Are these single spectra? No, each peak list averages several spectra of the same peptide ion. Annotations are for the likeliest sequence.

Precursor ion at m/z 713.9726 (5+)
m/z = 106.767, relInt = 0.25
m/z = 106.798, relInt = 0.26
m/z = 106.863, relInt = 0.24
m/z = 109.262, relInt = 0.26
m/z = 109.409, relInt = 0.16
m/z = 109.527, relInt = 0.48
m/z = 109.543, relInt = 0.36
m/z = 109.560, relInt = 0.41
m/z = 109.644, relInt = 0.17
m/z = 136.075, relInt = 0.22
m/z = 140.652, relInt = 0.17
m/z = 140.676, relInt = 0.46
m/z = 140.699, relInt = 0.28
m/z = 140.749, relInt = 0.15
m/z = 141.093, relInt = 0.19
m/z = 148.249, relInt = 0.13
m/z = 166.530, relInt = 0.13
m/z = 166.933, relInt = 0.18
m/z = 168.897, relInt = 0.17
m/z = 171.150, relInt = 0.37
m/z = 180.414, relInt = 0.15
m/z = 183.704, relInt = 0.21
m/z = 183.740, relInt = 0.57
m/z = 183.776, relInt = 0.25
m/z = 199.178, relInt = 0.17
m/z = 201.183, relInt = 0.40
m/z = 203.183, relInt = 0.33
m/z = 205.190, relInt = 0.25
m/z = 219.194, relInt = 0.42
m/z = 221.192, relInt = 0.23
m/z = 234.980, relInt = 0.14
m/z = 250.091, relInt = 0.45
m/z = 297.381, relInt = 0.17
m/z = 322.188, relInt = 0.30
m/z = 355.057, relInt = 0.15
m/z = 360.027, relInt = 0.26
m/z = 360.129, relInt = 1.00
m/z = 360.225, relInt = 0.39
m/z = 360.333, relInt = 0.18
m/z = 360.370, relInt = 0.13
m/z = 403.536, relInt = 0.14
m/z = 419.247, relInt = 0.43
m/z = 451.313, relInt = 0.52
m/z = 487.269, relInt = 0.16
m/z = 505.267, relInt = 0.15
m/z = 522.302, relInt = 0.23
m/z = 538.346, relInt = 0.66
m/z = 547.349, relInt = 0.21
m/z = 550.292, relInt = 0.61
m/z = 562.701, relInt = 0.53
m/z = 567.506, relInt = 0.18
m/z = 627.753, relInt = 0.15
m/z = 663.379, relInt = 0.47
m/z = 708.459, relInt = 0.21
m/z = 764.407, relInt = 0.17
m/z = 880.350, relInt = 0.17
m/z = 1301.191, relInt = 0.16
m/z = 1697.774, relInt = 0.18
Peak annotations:
419.247  b(1)
451.313  y(1)
522.302  a(2)
538.346  y(2)
550.292  b(2)
663.379  b(3)
708.459  y(4)
764.407  b(4)
Proposed sequence: (itraq8)-NMITGTSQADC(cam)AVLIIDSTTGGFEAGISK(itraq8)
Est. probability: 0.90
Chemical formula: C138[13C]14H253N39[15N]2O52S2
Matched intensity: 20%

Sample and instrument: Species of origin: Arabidopsis thaliana. MS2 fragmentation method: HCD.